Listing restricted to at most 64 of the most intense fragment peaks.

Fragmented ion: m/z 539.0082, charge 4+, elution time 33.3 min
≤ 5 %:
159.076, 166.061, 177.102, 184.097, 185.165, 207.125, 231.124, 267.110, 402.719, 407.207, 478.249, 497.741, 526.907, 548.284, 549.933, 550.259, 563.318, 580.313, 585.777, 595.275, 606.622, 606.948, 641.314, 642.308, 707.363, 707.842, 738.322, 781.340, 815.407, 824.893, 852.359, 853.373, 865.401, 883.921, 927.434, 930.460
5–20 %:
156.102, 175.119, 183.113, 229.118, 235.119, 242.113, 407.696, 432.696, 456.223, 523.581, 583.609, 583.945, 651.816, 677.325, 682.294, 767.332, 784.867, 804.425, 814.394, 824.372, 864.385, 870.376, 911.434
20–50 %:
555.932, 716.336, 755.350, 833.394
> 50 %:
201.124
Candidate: DIASTPHELYRN(deam)NYATMR 0.75; alternatively DIASTPHELYRNN(deam)YATMR 0.25
Annotated peaks, assuming the first:
175.119 → y1
407.207 → y3
478.249 → y4
755.350 → y6
870.376 → y7
595.275 → y9(2+)
651.816 → y10(2+)
716.336 → y11(2+)
784.867 → y12(2+)
523.581 → y12(3+)
833.394 → y13(2+)
555.932 → y13(3+)
883.921 → y14(2+)
927.434 → y15(2+)
642.308 → y16(3+)
229.118 → b2
738.322 → y6-NH3
852.359 → y7-H2O
865.401 → b15-NH3(2+)
201.124 → a2
159.076 → internal-AS
207.125 → internal-PH-CO
235.119 → internal-PH
267.110 → internal-HE
548.284 → internal-LYRN(deam)

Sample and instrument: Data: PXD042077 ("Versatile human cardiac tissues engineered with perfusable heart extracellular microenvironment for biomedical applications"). Species sampled: Sus scrofa domesticus. The sample: material: decellularized heart extracellular matrix hydrogel. Enzyme: trypsin. Tandem mass spectra were obtained on Q Exactive HF by means of HCD fragmentation.